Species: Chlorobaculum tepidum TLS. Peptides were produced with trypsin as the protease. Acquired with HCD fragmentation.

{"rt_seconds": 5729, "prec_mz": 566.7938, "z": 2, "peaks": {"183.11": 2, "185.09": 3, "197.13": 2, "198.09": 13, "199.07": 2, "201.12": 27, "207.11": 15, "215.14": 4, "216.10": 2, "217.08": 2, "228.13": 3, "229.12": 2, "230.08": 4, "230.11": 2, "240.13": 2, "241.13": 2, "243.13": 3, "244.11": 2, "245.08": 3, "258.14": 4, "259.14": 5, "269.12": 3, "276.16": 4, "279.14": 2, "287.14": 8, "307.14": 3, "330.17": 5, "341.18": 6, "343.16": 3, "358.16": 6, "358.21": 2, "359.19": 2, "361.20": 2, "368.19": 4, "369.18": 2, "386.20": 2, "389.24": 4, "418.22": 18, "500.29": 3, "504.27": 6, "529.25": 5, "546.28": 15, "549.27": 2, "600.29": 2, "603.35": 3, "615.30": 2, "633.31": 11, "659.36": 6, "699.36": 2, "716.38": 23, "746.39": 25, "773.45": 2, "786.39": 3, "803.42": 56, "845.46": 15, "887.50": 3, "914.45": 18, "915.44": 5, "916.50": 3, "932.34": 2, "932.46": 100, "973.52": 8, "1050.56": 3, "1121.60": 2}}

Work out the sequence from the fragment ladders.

The 2+ precursor ion, m/z 566.7938, has neutral mass 1131.573 Da.

From a start of water plus a proton (19.018), the y ions read from the C-terminal end:
y2 361.20: +342.18 = a gap that may be R + W (this step gives no order)
y3 418.22: +57.02 = G
y4 546.28: +128.06 = Q
y5 659.36: +113.08 = L/I
y6 716.38: +57.02 = G
y7 803.42: +87.04 = S
y8 932.46: +129.04 = E
Difference between MH+ and the last y ion: 200.12 = a gap that may be L/I + S, or T + V (this step gives no order)

b-ion series, N-terminus onward, starting at 1.007 (a proton):
b2 201.12: +200.11 = a gap that may be L/I + S, or T + V (this step gives no order)
b3 330.17: +129.05 = E

So far the sequence reads [200.11 Da]ESGLQG[342.18 Da], with masses in place of the unread parts. Any L could be I.

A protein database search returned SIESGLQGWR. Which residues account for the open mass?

SI weighs 200.116, for the gap of 200.11.
WR weighs 342.180, for the gap of 342.18.
The peptide's calculated mass is 1131.567 Da.

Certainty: 0.90
Assignments: b2-H2O (183.11), int ES-H2O (199.07), b2 (201.12), int IE-CO (215.14), int ES (217.08), int SGL-H2O (240.13), int IE (243.13), int GW (244.11), int SGL (258.14), b3 (330.17), y2 (361.20), y3 (418.22), y4-NH3 (529.25), y4 (546.28), y5 (659.36), y6-NH3 (699.36), y6 (716.38), y7-NH3 (786.39), y7 (803.42), y8-H2O (914.45), y8-NH3 (915.44), y8 (932.46)
Another precursor seems to contribute: GTGAVLEDLEK/2 at m/z 566.30, with b3 (216.10), y2 (276.16), b4 (287.14), b5 (386.20), y3 (389.24), y4 (504.27), y5 (633.31), y6 (746.39), y7 (845.46), y8 (916.50), y9 (973.52)